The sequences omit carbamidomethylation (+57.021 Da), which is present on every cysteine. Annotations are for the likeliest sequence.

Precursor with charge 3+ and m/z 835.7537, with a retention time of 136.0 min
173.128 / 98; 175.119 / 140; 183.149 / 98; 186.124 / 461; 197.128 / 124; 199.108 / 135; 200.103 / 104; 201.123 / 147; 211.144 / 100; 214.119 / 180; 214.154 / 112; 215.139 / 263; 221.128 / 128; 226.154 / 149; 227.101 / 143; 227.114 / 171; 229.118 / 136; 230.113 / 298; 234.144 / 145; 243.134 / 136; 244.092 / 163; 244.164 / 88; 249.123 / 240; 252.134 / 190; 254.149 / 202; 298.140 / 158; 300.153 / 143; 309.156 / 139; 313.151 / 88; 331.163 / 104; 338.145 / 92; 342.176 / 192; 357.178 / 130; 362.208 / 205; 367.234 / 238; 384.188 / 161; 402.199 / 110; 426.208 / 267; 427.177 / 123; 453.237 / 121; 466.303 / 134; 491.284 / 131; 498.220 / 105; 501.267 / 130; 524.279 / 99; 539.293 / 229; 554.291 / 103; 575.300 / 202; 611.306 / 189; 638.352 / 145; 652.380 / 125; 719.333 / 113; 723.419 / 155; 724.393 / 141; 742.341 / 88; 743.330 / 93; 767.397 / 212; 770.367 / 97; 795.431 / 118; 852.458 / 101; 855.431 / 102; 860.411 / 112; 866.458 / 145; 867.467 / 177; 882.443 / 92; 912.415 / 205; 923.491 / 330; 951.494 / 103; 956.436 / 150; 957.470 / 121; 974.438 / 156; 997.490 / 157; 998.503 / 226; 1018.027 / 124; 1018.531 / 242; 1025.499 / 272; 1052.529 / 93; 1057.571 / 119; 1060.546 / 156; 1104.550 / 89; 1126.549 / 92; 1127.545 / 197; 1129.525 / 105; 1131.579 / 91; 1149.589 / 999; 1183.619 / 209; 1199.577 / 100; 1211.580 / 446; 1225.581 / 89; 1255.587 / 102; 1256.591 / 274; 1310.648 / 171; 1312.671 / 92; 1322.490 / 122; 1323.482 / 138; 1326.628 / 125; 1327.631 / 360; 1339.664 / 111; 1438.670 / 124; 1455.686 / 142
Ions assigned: y11 1149.589, y9 923.491, b2 230.113, y4 426.208, y5 539.293, y7++ 362.208, y11++ 575.300, internal-PEAEAL 611.306, y2 227.114, b4-H2O 384.188, internal-PEA 298.140, b10 974.438, y7 723.419, b10-H2O 956.436, b5 501.267, y6 652.380, y9-H2O++ 453.237, b14-NH3 1339.664, b4 402.199, internal-PEAEA 498.220, b3 331.163, b6-H2O 554.291, y8 852.458, b24-H2O++ 1199.577, b8-H2O 770.367, y10 1052.529, y3-NH3 338.145, y11-H2O 1131.579, b13-H2O 1225.581, b3-H2O 313.151
Rank 1: TQTAVASEEGPATLPEAEALLAQHA 0.99
Modifications: none
Calculated mass: 2504.2395 Da
Mass error: -0.1 ppm
Intensity explained: 33%
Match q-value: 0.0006
Taxon: Mus musculus
Measured neutral mass: 2504.239 Da
Cleavage: one end was not made by the enzyme

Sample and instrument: Sample from Mus musculus. Sample conditions: genotype: wild type. Protein digestion was performed with trypsin. The measurements used Q Exactive Plus as the mass spectrometer and HCD for fragmentation.